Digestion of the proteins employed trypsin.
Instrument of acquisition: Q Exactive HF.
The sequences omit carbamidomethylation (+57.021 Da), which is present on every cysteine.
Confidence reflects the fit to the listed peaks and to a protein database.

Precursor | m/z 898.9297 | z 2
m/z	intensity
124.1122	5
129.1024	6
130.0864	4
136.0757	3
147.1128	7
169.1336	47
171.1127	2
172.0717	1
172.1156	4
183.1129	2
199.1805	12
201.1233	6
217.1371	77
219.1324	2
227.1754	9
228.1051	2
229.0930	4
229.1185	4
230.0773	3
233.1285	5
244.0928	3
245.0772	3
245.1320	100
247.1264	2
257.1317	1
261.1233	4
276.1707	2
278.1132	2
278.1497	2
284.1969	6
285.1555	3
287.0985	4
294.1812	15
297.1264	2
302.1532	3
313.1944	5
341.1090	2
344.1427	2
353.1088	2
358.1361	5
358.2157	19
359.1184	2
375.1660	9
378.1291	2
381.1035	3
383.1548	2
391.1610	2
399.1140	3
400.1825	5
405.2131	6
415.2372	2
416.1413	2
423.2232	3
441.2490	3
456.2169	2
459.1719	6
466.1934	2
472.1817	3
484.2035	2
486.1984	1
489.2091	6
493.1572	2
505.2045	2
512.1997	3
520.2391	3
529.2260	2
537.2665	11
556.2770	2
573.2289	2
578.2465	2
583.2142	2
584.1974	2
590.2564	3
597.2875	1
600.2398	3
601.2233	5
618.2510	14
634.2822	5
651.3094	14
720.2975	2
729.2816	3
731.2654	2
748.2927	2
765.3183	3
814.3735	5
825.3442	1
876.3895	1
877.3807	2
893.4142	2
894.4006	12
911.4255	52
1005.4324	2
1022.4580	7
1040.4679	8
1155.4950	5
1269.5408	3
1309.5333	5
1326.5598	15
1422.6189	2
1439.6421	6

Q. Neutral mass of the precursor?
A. By the relation M = (m/z − 1.00728) × 2, M is 1795.845 Da.

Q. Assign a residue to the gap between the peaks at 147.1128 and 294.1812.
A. The spacing of 147.0684 matches phenylalanine (F), whose residue mass is 147.0684.

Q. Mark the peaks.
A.
147.1128  y_1
294.1812  y_2
423.2232  y_3
537.2665  y_4
651.3094  y_5
814.3735  y_6
911.4255  y_7
456.2169  y_7++
1040.4679  y_8
1155.4950  y_9
578.2465  y_9++
1269.5408  y_10
1326.5598  y_11
1439.6421  y_12
245.1320  b_2
358.2157  b_3
129.1024  y_1-H2O
130.0864  y_1-NH3
276.1707  y_2-H2O
405.2131  y_3-H2O
520.2391  y_4-NH3
634.2822  y_5-NH3
893.4142  y_7-H2O
894.4006  y_7-NH3
1022.4580  y_8-H2O
1309.5333  y_11-NH3
1422.6189  y_12-NH3
217.1371  a_2
171.1127  int. LG
172.0717  int. GN
199.1805  int. IL-CO
227.1754  int. IL
229.0930  int. NN
230.0773  int. ND
233.1285  int. PY-CO
244.0928  int. NE
245.0772  int. DE
261.1233  int. PY
278.1132  int. YN
284.1969  int. ILG
285.1555  int. LGN
287.0985  int. GND
341.1090  int. NDE-H2O
358.1361  int. NNE
359.1184  int. NDE
375.1660  int. PYN
391.1610  int. NEF
400.1825  int. LGND
415.2372  int. MILG
416.1413  int. GNDE
489.2091  int. PYNN
505.2045  int. NNEF
618.2510  int. PYNNE
765.3183  int. PYNNEF
136.0757  Y immonium

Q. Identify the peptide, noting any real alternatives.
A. LMILGNDEPYNNEFK (confident, 99%)

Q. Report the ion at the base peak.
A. Peak at m/z 245.1320, assigned b_2: the first 2 residues (LM), charge 1+.